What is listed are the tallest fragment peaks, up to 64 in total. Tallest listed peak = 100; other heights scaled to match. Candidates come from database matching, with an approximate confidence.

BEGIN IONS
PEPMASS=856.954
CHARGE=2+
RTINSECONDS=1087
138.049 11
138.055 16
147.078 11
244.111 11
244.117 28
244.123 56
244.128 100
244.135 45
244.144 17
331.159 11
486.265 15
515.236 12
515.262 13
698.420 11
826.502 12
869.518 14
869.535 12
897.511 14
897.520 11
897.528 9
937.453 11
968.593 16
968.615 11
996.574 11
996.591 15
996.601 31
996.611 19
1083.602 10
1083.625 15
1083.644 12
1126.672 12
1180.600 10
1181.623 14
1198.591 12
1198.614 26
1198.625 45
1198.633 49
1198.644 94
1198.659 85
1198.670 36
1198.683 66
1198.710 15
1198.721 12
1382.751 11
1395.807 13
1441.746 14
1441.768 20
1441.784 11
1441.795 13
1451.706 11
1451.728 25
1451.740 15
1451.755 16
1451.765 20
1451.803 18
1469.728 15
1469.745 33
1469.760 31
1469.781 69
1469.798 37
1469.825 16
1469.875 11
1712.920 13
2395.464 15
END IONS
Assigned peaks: 147.078 = y(1) +Q, 244.128 = y(2) +P, 331.159 = y(3) +S, 515.236 = y(5) +PS, 486.265 = b(4), 698.420 = b(6) +LV, 826.502 = b(7) +Q, 897.511 = b(8) +A, 996.591 = b(9) +V, 1083.625 = b(10) +S, 1198.644 = b(11) +D, 1382.751 = b(13) +PS, 1469.760 = b(14) +S, 1180.600 = b(11)-H2O, 1181.623 = b(11)-NH3, 1451.755 = b(14)-H2O, 869.518 = a(8), 968.593 = a(9), 1441.768 = a(14)
Possible sequences: {"RLSELVQAVSDPSSPQ": "high"}
PTMs: none | Formula: C72H121N21O27 | Calculated monoisotopic mass: 1711.8741 Da | Intensity explained: 30% | Backbone bonds with an ion: 10 of 15 | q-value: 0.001 | Species: Homo sapiens | Precursor neutral mass: 1711.893 Da | Stretches of unproven order: R1-E4, L5-V6, P12-S13

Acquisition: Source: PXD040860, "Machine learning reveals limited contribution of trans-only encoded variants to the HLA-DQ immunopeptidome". Organism(s): Homo sapiens. Which protease was used? None; the peptides were measured undigested. Acquired on TripleTOF 5600.